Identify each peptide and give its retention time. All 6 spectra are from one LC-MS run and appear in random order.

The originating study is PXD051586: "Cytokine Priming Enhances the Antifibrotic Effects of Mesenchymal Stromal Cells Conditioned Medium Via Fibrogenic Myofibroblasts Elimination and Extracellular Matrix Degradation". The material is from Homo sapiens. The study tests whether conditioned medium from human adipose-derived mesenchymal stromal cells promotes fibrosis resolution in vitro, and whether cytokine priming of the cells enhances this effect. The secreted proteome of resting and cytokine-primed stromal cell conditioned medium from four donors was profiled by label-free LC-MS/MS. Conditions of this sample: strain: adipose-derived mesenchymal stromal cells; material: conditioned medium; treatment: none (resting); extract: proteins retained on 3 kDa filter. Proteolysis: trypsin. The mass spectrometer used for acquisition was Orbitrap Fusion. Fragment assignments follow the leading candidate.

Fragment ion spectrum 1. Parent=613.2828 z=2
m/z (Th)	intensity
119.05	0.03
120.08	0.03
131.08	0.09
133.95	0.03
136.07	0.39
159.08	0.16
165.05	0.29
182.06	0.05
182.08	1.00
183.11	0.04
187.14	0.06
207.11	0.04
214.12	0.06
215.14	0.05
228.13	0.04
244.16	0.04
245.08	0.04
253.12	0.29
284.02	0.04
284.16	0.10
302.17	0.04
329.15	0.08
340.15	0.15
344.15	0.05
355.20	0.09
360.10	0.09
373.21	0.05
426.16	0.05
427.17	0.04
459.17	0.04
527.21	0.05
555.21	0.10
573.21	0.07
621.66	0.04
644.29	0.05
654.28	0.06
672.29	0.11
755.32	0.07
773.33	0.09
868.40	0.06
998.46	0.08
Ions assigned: 182.08 -> y1 +Y | 253.12 -> y2 +A | 340.15 -> y3 +S | 214.12 -> b3 +GGV | 329.15 -> b4 +D | 573.21 -> b6 +DE | 672.29 -> b7 +V | 773.33 -> b8 +T | 426.16 -> b5-H2O | 555.21 -> b6-H2O | 654.28 -> b7-H2O | 755.32 -> b8-H2O | 868.40 -> b9-H2O | 644.29 -> a7 | 131.08 -> internal SA-CO | 159.08 -> internal SA | 187.14 -> internal TL-CO | 215.14 -> internal TL | 245.08 -> internal DE | 284.16 -> internal TLS-H2O | 302.17 -> internal TLS | 344.15 -> internal DEV | 360.10 -> internal DDE | 373.21 -> internal TLSA | 459.17 -> internal VDDE | 136.07 -> imm(Y)
Peptide: GGVDDEVTLSAY
Estimated confidence: confident
Also possible: none close
Retention time: 77.0 min

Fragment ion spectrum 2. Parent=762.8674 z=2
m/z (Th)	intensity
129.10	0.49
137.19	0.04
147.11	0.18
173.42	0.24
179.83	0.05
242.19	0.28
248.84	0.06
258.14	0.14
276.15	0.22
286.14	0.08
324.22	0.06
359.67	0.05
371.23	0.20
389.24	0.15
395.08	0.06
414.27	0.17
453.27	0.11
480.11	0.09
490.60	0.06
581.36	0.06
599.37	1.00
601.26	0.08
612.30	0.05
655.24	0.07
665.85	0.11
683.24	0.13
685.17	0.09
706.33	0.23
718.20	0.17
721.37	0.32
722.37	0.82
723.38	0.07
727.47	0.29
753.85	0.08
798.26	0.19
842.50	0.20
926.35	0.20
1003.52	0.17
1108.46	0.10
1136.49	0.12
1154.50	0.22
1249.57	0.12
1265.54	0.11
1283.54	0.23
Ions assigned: 147.11 -> y1 +K | 276.15 -> y2 +E | 389.24 -> y3 +L | 599.37 -> y5 +PL | 727.47 -> y6 +K | 842.50 -> y7 +D | 1003.52 -> y8 +C[Carboxymethyl] | 1154.50 -> y9 +C[Trioxidation] | 1283.54 -> y10 +E | 706.33 -> y11++ +K | 242.19 -> b2 +LK | 371.23 -> b3 +E | 683.24 -> b5 +C[Trioxidation]C[Carboxymethyl] | 798.26 -> b6 +D | 926.35 -> b7 +K | 1136.49 -> b9 +PL | 1249.57 -> b10 +L | 129.10 -> y1-H2O | 258.14 -> y2-H2O | 581.36 -> y5-H2O | 1265.54 -> y10-H2O | 655.24 -> a5 | 753.85 -> precursor-H2O++ | 453.27 -> internal PLLE
Peptide: LKEC[Trioxidation]C[Carboxymethyl]DKPLLEK
Estimated confidence: fairly confident
Also possible: none close
Retention time: 26.4 min

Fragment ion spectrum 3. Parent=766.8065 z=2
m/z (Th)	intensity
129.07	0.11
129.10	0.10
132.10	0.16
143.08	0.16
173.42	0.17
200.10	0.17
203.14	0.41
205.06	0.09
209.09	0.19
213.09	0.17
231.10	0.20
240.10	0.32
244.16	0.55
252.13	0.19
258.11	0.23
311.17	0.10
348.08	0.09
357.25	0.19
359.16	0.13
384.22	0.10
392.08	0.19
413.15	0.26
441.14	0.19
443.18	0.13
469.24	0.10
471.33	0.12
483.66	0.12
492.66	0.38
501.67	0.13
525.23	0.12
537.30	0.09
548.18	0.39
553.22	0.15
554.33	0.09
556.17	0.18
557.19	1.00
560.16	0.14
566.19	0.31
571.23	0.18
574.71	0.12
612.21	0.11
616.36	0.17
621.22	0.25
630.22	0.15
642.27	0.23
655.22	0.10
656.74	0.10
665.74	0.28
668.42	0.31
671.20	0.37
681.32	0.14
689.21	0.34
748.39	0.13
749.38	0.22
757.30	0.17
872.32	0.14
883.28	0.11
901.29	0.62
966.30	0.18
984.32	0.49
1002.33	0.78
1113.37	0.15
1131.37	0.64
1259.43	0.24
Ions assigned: 132.10 -> y1 +L | 203.14 -> y2 +A | 689.21 -> b6 | 901.29 -> b8 +PD | 1002.33 -> b9 +T | 1131.37 -> b10 +E | 1259.43 -> b11 +Q | 384.22 -> y4-H2O | 209.09 -> b2-H2O | 441.14 -> b4-H2O | 556.17 -> b5-H2O | 671.20 -> b6-H2O | 883.28 -> b8-H2O | 984.32 -> b9-H2O | 1113.37 -> b10-H2O | 348.08 -> internal AC[Carboxymethyl]D | 359.16 -> internal TEQ | 392.08 -> internal C[Carboxymethyl]DD | 443.18 -> internal PDTE | 560.16 -> internal PAC[Carboxymethyl]DD | 571.23 -> internal PDTEQ | 642.27 -> internal PDTEQA
Peptide: EPAC[Carboxymethyl]DDPDTEQAAL
Estimated confidence: confident
Also possible: none close
Retention time: 56.4 min

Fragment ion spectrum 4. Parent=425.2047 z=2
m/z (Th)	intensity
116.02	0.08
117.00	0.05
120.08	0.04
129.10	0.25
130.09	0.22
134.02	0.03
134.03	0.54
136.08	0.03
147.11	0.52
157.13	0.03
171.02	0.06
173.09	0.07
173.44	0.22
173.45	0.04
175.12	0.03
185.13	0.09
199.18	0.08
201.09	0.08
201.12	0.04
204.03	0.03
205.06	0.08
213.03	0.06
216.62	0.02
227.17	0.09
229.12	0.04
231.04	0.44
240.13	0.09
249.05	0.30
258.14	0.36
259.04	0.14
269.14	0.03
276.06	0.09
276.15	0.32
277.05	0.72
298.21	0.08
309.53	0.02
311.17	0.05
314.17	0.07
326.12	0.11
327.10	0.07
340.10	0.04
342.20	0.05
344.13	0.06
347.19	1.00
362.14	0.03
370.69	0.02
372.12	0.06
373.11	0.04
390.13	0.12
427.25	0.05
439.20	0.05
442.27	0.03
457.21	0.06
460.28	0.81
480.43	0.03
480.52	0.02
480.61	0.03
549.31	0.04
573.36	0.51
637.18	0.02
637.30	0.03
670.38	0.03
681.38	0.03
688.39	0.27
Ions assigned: 147.11 -> y1 +K | 276.15 -> y2 +E | 347.19 -> y3 +A | 460.28 -> y4 +L | 573.36 -> y5 +L | 688.39 -> y6 +N[Deamidated] | 277.05 -> b2 +C[Carboxymethyl]N[Deamidated] | 390.13 -> b3 +L | 129.10 -> y1-H2O | 130.09 -> y1-NH3 | 258.14 -> y2-H2O | 442.27 -> y4-H2O | 670.38 -> y6-H2O | 259.04 -> b2-H2O | 372.12 -> b3-H2O | 373.11 -> b3-NH3 | 134.03 -> a1 | 249.05 -> a2 | 362.14 -> a3 | 157.13 -> internal LA-CO | 173.09 -> internal AE-CO | 185.13 -> internal LA | 199.18 -> internal LL-CO | 201.09 -> internal AE | 201.12 -> internal N[Deamidated]L-CO | 227.17 -> internal LL | 229.12 -> internal N[Deamidated]L | 298.21 -> internal LLA | 314.17 -> internal LAE | 342.20 -> internal N[Deamidated]LL | 427.25 -> internal LLAE
Peptide: C[Carboxymethyl]N[Deamidated]LLAEK
Estimated confidence: confident
Also possible: none close
Retention time: 37.8 min

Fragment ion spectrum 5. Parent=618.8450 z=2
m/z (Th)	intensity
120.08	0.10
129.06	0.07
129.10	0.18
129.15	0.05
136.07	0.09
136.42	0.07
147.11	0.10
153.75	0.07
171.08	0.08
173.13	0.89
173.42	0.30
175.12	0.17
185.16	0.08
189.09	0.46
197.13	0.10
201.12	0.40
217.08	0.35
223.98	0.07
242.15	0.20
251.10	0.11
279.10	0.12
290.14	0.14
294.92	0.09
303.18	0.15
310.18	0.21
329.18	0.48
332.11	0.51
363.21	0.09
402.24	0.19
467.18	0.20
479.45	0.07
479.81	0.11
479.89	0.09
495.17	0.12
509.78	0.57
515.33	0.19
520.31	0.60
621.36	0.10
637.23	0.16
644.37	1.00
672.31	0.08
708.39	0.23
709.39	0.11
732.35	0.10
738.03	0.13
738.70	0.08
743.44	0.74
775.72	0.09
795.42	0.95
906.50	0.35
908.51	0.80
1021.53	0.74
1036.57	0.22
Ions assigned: 147.11 -> y1 +K | 310.18 -> y2 +Y | 520.31 -> y4 +PL | 621.36 -> y5 +T | 708.39 -> y6 +S | 795.42 -> y7 +S | 908.51 -> y8 +I | 1036.57 -> y9 +Q | 201.12 -> b2 +SL | 329.18 -> b3 +Q | 129.10 -> y1-H2O | 509.78 -> y9-H2O++ | 173.13 -> a2 | 171.08 -> internal ST-H2O | 189.09 -> internal ST | 242.15 -> internal LQ | 136.07 -> imm(Y)
Peptide: SLQISSTPLYK
Estimated confidence: confident
Also possible: none close
Retention time: 53.8 min

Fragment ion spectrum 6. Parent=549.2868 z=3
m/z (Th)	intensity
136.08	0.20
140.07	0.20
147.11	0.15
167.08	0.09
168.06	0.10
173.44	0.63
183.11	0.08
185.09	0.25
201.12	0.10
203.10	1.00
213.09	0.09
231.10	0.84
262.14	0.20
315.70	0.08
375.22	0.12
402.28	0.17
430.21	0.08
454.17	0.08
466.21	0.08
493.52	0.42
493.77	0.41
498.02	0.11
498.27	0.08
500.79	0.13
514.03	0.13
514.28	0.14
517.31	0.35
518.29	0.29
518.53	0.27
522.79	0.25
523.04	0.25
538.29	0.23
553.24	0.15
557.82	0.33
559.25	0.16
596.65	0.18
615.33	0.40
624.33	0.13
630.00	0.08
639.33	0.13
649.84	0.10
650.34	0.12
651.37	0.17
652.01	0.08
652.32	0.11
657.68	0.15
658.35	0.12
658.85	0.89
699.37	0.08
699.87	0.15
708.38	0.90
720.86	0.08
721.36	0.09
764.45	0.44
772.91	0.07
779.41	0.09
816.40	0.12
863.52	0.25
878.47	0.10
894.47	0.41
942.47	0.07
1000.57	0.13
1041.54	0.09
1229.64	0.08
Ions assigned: 147.11 -> y1 +K | 262.14 -> y2 +D | 375.22 -> y3 +L | 538.29 -> y4 +Y | 651.37 -> y5 +I | 764.45 -> y6 +L | 863.52 -> y7 +V | 1000.57 -> y8 +H | 500.79 -> y8++ | 557.82 -> y9++ +N | 1229.64 -> y10 +N[Deamidated] | 615.33 -> y10++ | 658.85 -> y11++ +S | 708.38 -> y12++ +V | 231.10 -> b2 +TE | 649.84 -> y11-H2O++ | 650.34 -> y11-NH3++ | 699.37 -> y12-H2O++ | 699.87 -> y12-NH3++ | 213.09 -> b2-H2O | 203.10 -> a2 | 136.08 -> imm(Y)
Peptide: TEVSN[Deamidated]NHVLIYLDK
Estimated confidence: fairly confident
Also possible: TEVSNN[Deamidated]HVLIYLDK, doubtful
Localization is not certain.
Retention time: 62.1 min